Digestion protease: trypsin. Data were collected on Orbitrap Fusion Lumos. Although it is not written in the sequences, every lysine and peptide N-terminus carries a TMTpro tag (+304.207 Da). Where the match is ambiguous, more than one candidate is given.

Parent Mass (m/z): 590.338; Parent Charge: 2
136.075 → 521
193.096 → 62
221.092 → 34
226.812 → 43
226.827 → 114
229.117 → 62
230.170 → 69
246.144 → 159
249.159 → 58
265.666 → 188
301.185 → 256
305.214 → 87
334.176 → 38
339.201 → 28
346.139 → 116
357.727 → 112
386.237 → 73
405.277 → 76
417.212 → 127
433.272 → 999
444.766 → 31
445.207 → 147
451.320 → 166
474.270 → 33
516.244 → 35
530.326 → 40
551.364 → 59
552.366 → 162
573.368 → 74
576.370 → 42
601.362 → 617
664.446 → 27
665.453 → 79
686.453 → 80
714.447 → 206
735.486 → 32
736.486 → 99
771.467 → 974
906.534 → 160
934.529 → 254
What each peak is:
mz,ion
246.14,y2
433.27,b1
530.33,b2
601.36,b3
714.45,b4
771.47,b5
934.53,b6
229.12,y2-NH3
405.28,a1
573.37,a3
686.45,a4
906.53,a6
193.10,GY-CO internal
221.09,GY internal
334.18,LGY internal
339.20,PALG internal
136.08,imm(Y)
305.21,tag ion
Leading candidate: QPALGYLN
Probability: 0.99
Mods: only the fixed ones; Elemental formula: C48[13C]7H87N11[15N]2O15; Calculated mass: 1178.6620 Da; Bond coverage: 6 of 7; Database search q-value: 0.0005; Order taken from the database: L7-N8